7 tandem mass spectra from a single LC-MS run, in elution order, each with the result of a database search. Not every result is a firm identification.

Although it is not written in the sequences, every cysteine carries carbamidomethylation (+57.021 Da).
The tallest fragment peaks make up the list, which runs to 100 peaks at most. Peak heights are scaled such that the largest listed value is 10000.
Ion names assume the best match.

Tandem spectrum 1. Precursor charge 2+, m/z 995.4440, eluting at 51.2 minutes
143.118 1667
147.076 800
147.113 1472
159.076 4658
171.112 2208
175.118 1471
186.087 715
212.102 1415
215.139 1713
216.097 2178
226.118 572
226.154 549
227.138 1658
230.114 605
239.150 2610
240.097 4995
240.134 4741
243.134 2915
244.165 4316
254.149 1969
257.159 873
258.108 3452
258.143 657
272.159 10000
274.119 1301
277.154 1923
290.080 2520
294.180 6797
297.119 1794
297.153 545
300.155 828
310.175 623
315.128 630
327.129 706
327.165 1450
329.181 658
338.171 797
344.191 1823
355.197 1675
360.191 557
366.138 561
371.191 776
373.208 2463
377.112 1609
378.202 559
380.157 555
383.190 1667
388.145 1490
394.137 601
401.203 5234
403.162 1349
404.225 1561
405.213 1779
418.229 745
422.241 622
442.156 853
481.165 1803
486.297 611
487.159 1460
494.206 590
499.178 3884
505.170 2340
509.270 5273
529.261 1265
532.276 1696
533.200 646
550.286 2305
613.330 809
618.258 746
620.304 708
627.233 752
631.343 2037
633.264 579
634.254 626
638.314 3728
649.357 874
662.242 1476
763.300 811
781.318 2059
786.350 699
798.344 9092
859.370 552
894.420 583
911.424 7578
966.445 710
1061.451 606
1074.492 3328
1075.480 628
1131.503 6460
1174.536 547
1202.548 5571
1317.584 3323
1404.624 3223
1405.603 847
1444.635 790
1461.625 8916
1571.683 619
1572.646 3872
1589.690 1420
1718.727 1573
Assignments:
m/z 294.180: y(2) +KF
m/z 422.241: y(3) +Q
m/z 509.270: y(4) +S
m/z 638.314: y(5) +E
m/z 798.344: y(6) +C
m/z 911.424: y(7) +L
m/z 1074.492: y(8) +Y
m/z 1131.503: y(9) +G
m/z 1202.548: y(10) +A
m/z 1317.584: y(11) +D
m/z 1461.625: y(13) +GS
m/z 1589.690: y(14) +Q
m/z 1718.727: y(15) +E
m/z 159.076: b(2) +TG
m/z 272.159: b(3) +I
m/z 401.203: b(4) +E
m/z 529.261: b(5) +Q
m/z 859.370: b(9)
m/z 277.154: y(2)-NH3
m/z 404.225: y(3)-H2O
m/z 405.213: y(3)-NH3
m/z 620.304: y(5)-H2O
m/z 781.318: y(6)-NH3
m/z 1571.683: y(14)-H2O
m/z 1572.646: y(14)-NH3
m/z 786.350: y(14)-H2O 2+
m/z 254.149: b(3)-H2O
m/z 383.190: b(4)-H2O
m/z 1061.451: b(11)-H2O
m/z 1174.536: b(12)-H2O
m/z 244.165: a(3)
m/z 373.208: a(4)
m/z 143.118: int GI-CO
m/z 171.112: int GI
m/z 186.087: int QG
m/z 215.139: int IE-CO
m/z 216.097: int SQ
m/z 230.114: int EQ-CO
m/z 240.097: int EQ-H2O
m/z 243.134: int IE
m/z 257.159: int QK
m/z 258.108: int EQ
m/z 274.119: int LC
m/z 290.080: int CE
m/z 297.119: int EQG-H2O
m/z 300.155: int GIE
m/z 315.128: int EQG
m/z 344.191: int SQK
m/z 371.191: int IEQ
m/z 377.112: int CES
m/z 388.145: int QGSD
m/z 403.162: int LCE
m/z 494.206: int GYLC
m/z 505.170: int CESQ
Best match: TGIEQGSDAGYLCESQKF (confidence 0.99)
Calculated monoisotopic mass: 1988.8786 Da
Explained intensity: 73%
Observed mass: 1988.873 Da
Residues whose order the peaks leave open: T1-G2, G6-S7, K17-F18

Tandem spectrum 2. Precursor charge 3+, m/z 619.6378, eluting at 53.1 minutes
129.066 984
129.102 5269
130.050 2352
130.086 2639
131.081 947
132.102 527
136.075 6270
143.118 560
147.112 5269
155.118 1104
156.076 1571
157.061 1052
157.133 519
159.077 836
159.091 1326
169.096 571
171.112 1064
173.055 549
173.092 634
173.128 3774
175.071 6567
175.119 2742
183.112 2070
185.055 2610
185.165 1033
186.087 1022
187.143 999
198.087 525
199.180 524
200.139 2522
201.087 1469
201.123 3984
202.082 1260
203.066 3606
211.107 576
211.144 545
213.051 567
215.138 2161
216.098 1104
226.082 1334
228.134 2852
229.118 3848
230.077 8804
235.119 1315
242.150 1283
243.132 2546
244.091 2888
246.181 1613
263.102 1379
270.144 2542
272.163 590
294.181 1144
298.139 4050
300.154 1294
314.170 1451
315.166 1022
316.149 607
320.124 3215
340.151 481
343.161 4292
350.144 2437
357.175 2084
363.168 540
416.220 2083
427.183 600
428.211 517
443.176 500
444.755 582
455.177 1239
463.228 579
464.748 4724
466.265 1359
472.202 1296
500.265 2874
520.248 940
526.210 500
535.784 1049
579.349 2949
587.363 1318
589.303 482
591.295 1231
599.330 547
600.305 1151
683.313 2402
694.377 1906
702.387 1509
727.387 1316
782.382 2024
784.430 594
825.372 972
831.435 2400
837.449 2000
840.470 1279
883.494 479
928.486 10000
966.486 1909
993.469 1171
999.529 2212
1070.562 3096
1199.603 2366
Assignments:
m/z 147.112: y(1) +K
m/z 246.181: y(2) +V
m/z 466.265: y(4) +GY
m/z 579.349: y(5) +I
m/z 694.377: y(6) +D
m/z 831.435: y(7) +H
m/z 416.220: y(7) 2+
m/z 928.486: y(8) +P
m/z 464.748: y(8) 2+
m/z 999.529: y(9) +A
m/z 500.265: y(9) 2+
m/z 1070.562: y(10) +A
m/z 535.784: y(10) 2+
m/z 1199.603: y(11) +E
m/z 600.305: y(11) 2+
m/z 203.066: b(2) +DS
m/z 316.149: b(3) +I
m/z 129.102: y(1)-H2O
m/z 130.086: y(1)-NH3
m/z 591.295: y(11)-H2O 2+
m/z 185.055: b(2)-H2O
m/z 298.139: b(3)-H2O
m/z 175.071: a(2)
m/z 314.170: int LEA
m/z 343.161: int IDN
m/z 350.144: int PHD
m/z 357.175: int NLE
m/z 428.211: int NLEA
m/z 463.228: int PHDI
m/z 472.202: int DNLE
m/z 520.248: int PHDIG
m/z 683.313: int PHDIGY
m/z 136.075: Y immonium
Best match: DSIDNLEAAPHDIGYVK (confidence 0.99)
Calculated monoisotopic mass: 1855.8952 Da
Explained intensity: 49%
Observed mass: 1855.892 Da
Residues whose order the peaks leave open: D1-S2, D4-L6, G14-Y15

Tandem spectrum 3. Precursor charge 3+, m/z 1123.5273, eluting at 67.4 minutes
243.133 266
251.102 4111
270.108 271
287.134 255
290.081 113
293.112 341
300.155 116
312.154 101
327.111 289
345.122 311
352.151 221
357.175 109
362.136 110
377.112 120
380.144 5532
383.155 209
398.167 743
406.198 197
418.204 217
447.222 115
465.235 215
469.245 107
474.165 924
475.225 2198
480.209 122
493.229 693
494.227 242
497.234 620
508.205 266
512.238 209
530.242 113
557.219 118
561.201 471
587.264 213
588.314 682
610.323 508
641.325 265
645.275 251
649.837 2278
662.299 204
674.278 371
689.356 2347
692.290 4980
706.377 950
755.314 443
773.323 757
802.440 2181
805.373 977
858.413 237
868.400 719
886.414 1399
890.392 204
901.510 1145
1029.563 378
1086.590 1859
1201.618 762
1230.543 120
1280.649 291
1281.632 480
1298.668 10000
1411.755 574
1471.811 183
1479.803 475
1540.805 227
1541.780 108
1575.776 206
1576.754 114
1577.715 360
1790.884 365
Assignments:
m/z 418.204: y(3) +NER
m/z 475.225: y(4) +G
m/z 588.314: y(5) +I
m/z 689.356: y(6) +T
m/z 802.440: y(7) +I
m/z 901.510: y(8) +V
m/z 1029.563: y(9) +Q
m/z 1086.590: y(10) +G
m/z 1201.618: y(11) +D
m/z 1298.668: y(12) +P
m/z 649.837: y(12) 2+
m/z 1411.755: y(13) +L
m/z 706.377: y(13) 2+
m/z 1540.805: y(14) +E
m/z 1790.884: y(16) +SY
m/z 287.134: y(2)-NH3
m/z 1280.649: y(12)-H2O
m/z 1281.632: y(12)-NH3
m/z 641.325: y(12)-NH3 2+
m/z 243.133: int LE
m/z 251.102: int SY
m/z 270.108: int PDG
m/z 293.112: int YE
m/z 362.136: int SYE-H2O
m/z 380.144: int SYE
m/z 398.167: int PDGQ
m/z 406.198: int YEL
m/z 493.229: int SYEL
m/z 497.234: int PDGQV
m/z 610.323: int PDGQVI
Best match: [Acetyl]-ENEMATAASSSSLEKSYELPDGQVITIGNER (confidence 0.90)
Calculated monoisotopic mass: 3367.5726 Da
Explained intensity: 71%
Observed mass: 3367.560 Da
Residues whose order the peaks leave open: E1-K15, S16-Y17, N29-R31

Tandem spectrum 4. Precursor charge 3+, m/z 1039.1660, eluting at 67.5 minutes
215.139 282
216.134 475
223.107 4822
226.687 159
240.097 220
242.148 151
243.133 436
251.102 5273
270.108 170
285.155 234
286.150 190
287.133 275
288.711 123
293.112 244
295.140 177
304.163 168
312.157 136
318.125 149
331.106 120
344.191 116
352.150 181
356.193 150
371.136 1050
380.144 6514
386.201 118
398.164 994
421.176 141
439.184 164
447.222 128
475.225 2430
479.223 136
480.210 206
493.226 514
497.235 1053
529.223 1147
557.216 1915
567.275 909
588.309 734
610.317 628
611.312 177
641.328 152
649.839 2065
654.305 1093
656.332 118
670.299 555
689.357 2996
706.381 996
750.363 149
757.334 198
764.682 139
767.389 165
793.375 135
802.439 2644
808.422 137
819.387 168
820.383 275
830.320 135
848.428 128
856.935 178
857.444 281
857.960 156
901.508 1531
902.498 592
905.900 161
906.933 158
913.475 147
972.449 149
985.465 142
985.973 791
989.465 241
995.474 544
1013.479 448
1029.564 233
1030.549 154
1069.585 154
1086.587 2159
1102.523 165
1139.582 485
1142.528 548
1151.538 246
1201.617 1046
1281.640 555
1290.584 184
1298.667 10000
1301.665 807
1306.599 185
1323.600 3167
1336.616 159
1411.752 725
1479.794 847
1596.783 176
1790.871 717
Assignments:
m/z 304.163: y(2) +ER
m/z 475.225: y(4) +GN
m/z 588.309: y(5) +I
m/z 689.357: y(6) +T
m/z 802.439: y(7) +I
m/z 901.508: y(8) +V
m/z 1029.564: y(9) +Q
m/z 1086.587: y(10) +G
m/z 1201.617: y(11) +D
m/z 1298.667: y(12) +P
m/z 649.839: y(12) 2+
m/z 1411.752: y(13) +L
m/z 706.381: y(13) 2+
m/z 286.150: y(2)-H2O
m/z 287.133: y(2)-NH3
m/z 1281.640: y(12)-NH3
m/z 641.328: y(12)-NH3 2+
m/z 215.139: int IT
m/z 216.134: int KS
m/z 223.107: int SY-CO
m/z 243.133: int EL
m/z 251.102: int SY
m/z 270.108: int PDG
m/z 285.155: int GQV
m/z 293.112: int YE
m/z 380.144: int SYE
m/z 386.201: int TIGN
m/z 398.164: int PDGQ
m/z 493.226: int SYEL
m/z 497.235: int PDGQV
m/z 610.317: int PDGQVI
Best match: EMAM[Oxidation]AASSSSVEKSYELPDGQVITIGNER (confidence 0.75) or EM[Oxidation]AMAASSSSVEKSYELPDGQVITIGNER (confidence 0.15)
Observed mass: 3114.476 Da

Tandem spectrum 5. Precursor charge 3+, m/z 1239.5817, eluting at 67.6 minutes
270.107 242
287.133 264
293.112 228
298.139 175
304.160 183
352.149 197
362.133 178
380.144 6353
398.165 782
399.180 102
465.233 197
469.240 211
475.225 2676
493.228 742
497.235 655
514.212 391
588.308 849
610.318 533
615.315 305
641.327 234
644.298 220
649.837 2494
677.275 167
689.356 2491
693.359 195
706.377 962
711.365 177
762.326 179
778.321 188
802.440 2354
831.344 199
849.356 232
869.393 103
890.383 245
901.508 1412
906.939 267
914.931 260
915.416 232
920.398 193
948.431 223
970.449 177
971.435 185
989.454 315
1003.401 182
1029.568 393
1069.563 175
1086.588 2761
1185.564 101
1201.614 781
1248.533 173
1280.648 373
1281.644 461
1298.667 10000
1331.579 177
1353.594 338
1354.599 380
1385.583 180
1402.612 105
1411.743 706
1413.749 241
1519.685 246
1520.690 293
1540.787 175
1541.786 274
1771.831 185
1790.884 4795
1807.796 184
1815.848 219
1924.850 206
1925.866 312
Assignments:
m/z 304.160: y(2) +ER
m/z 475.225: y(4) +GN
m/z 588.308: y(5) +I
m/z 689.356: y(6) +T
m/z 802.440: y(7) +I
m/z 901.508: y(8) +V
m/z 1029.568: y(9) +Q
m/z 1086.588: y(10) +G
m/z 1201.614: y(11) +D
m/z 1298.667: y(12) +P
m/z 649.837: y(12) 2+
m/z 1411.743: y(13) +L
m/z 706.377: y(13) 2+
m/z 1540.787: y(14) +E
m/z 1790.884: y(16) +SY
m/z 762.326: b(6)
m/z 1925.866: b(18)
m/z 287.133: y(2)-NH3
m/z 1069.563: y(10)-NH3
m/z 1280.648: y(12)-H2O
m/z 1281.644: y(12)-NH3
m/z 641.327: y(12)-NH3 2+
m/z 270.107: int PDG
m/z 293.112: int YE
m/z 362.133: int SYE-H2O
m/z 380.144: int SYE
m/z 398.165: int PDGQ
m/z 493.228: int SYEL
m/z 497.235: int PDGQV
m/z 610.318: int PDGQVI
m/z 1541.786: y(14) iso1
Best match: LDFEQEMATAASSSSLEKSYELPDGQVITIGNER picked at isotope +1 (confidence 0.80) or LDFEQ[Deamidated]EMATAASSSSLEKSYELPDGQVITIGNER (confidence 0.10)
Observed mass: 3715.723 Da (M+1 peak)

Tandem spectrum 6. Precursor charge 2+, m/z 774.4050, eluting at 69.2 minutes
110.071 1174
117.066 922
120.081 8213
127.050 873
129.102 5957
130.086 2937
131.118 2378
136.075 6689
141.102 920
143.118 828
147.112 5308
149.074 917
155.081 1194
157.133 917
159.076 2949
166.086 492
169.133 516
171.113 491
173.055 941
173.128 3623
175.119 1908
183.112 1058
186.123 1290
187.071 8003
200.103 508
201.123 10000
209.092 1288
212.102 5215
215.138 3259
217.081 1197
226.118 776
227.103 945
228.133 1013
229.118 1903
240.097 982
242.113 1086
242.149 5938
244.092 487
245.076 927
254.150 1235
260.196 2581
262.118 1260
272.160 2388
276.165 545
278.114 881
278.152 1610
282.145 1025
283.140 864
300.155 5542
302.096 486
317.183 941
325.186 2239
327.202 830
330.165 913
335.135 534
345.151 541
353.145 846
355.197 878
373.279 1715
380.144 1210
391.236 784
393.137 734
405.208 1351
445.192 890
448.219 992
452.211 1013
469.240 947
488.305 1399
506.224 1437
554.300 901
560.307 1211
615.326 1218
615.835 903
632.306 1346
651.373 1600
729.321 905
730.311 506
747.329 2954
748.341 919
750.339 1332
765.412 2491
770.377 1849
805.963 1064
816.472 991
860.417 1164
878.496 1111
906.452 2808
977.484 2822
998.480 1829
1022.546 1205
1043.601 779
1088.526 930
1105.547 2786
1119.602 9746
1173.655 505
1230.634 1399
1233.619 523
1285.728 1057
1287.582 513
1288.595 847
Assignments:
m/z 147.112: y(1) +K
m/z 260.196: y(2) +L
m/z 373.279: y(3) +L
m/z 488.305: y(4) +D
m/z 651.373: y(5) +Y
m/z 765.412: y(6) +N
m/z 878.496: y(7) +I
m/z 1022.546: y(9) +GS
m/z 1119.602: y(10) +P
m/z 560.307: y(10) 2+
m/z 187.071: b(2) +DA
m/z 300.155: b(3) +I
m/z 129.102: y(1)-H2O
m/z 130.086: y(1)-NH3
m/z 1230.634: y(11)-NH3
m/z 615.326: y(11)-H2O 2+
m/z 282.145: b(3)-H2O
m/z 159.076: a(2)
m/z 272.160: a(3)
m/z 242.113: int PGS
m/z 283.140: int QPG
m/z 355.197: int PGSI
m/z 393.137: int NYD
m/z 469.240: int PGSIN
m/z 506.224: int INYD
m/z 632.306: int PGSINY
m/z 136.075: Y immonium
Best match: DAIQPGSINYDLLK picked at isotope +1 (confidence 0.80) or DAIQ[Deamidated]PGSINYDLLK (confidence 0.05)
Observed mass: 1546.795 Da (M+1 peak)

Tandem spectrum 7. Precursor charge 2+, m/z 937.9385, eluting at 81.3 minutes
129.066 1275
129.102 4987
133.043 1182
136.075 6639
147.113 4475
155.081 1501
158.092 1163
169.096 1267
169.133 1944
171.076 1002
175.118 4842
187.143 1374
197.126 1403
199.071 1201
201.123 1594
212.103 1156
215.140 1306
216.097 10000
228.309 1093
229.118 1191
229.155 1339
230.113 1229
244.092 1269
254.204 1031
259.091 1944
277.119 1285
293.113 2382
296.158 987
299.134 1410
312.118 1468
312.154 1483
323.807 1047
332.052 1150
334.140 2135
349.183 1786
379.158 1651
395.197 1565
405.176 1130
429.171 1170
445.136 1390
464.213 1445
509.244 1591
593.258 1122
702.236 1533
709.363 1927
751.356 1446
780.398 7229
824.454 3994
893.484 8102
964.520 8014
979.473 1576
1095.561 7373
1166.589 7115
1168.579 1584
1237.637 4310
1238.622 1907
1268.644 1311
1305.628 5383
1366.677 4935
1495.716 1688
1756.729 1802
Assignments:
m/z 175.118: y(1) +R
m/z 395.197: y(3) +GY
m/z 509.244: y(4) +N
m/z 709.363: y(6) +SL
m/z 780.398: y(7) +A
m/z 893.484: y(8) +I
m/z 964.520: y(9) +A
m/z 1095.561: y(10) +M
m/z 1166.589: y(11) +A
m/z 1237.637: y(12) +A
m/z 1366.677: y(13) +E
m/z 1495.716: y(14) +E
m/z 216.097: b(2) +TN
m/z 379.158: b(3) +Y
m/z 158.092: y(1)-NH3
m/z 199.071: b(2)-NH3
m/z 201.123: int SL
m/z 259.091: int EE
m/z 293.113: int YE
m/z 136.075: Y immonium
Best match: TNYEEAAMAIASLNGYR picked at isotope +1 (confidence 0.90)
Calculated monoisotopic mass: 1872.8676 Da
Explained intensity: 55%
Observed mass: 1873.862 Da (M+1 peak)
Residues whose order the peaks leave open: T1-N2, S12-L13, G15-Y16

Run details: The sample originates from Homo sapiens. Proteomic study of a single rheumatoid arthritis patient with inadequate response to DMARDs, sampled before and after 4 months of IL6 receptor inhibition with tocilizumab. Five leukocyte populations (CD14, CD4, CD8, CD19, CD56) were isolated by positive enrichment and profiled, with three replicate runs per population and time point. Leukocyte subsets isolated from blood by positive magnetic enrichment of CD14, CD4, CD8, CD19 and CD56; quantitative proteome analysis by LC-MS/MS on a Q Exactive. Sample details: clinical group: rheumatoid arthritis; material: CD14+ monocytes; treatment: tocilizumab; time: 4 months; method: LC-MS/MS Q Exactive. Fragmentation | HCD.